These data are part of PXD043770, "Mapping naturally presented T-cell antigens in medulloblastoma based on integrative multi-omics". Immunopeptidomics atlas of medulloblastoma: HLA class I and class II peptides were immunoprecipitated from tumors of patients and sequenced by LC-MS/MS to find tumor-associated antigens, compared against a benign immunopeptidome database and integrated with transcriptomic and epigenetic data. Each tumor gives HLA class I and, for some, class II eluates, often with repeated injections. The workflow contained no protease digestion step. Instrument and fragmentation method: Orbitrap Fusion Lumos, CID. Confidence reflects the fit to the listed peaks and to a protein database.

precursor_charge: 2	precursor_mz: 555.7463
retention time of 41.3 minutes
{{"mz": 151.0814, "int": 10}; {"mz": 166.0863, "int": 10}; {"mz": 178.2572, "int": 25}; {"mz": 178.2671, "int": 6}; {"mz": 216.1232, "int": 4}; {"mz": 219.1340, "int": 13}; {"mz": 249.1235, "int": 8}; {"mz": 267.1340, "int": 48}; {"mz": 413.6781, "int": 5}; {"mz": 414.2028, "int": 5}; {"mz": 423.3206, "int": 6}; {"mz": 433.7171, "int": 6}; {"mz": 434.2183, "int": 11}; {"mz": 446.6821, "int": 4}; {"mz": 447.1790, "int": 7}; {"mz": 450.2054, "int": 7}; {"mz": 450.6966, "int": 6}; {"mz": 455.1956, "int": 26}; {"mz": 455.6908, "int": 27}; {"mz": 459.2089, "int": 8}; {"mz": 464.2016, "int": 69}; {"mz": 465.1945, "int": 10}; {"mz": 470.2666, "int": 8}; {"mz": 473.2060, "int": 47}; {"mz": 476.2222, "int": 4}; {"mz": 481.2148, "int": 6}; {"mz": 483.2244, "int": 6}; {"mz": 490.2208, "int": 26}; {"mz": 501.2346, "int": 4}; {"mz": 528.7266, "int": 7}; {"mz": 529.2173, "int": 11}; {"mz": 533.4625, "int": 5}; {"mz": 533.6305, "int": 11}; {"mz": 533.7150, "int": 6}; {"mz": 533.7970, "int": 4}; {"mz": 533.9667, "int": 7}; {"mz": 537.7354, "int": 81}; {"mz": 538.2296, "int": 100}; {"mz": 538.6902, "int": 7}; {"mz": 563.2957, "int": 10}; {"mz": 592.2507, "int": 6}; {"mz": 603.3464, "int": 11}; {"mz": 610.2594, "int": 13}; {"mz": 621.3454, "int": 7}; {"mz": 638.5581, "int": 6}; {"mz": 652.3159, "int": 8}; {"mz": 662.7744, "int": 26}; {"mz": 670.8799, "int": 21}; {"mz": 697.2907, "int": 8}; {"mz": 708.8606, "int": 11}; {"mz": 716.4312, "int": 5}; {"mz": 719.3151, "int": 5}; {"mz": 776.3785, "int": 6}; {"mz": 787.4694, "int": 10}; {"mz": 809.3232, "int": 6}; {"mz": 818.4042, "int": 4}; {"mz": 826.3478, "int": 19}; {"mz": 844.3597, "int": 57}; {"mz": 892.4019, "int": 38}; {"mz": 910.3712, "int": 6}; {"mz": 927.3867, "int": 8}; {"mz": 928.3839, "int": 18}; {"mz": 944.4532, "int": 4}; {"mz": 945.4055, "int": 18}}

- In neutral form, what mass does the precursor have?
  From (m/z − 1.00728) × 2 we get 1109.478 Da.

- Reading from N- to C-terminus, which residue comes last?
  Phenylalanine (F).

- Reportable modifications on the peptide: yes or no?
  Nope.

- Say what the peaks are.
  {"166.0863": "y1", "267.1340": "y2", "414.2028": "y3", "501.2346": "y4", "610.2594": "b5", "697.2907": "b6", "844.3597": "b7", "945.4055": "b8", "473.2060": "b8²⁺", "249.1235": "y2-H2O", "483.2244": "y4-H2O", "592.2507": "b5-H2O", "826.3478": "b7-H2O", "413.6781": "b7-H2O²⁺", "928.3839": "b8-NH3", "464.2016": "b8-H2O²⁺"}

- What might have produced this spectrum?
  QEHSQSFTF (confidence 99%)

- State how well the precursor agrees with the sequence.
  We calculate m/z 555.7462, so the error is +0.2 ppm.

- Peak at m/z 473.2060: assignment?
  At m/z 473.2060 the ion is b8²⁺, which denotes the first 8 residues (QEHSQSFT), charge 2+.

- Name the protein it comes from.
  Chaperone Ric-8A (RIC8A, Q9NPQ8), residues 27 to 35.

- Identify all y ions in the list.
  y1, y2, y3 and y4.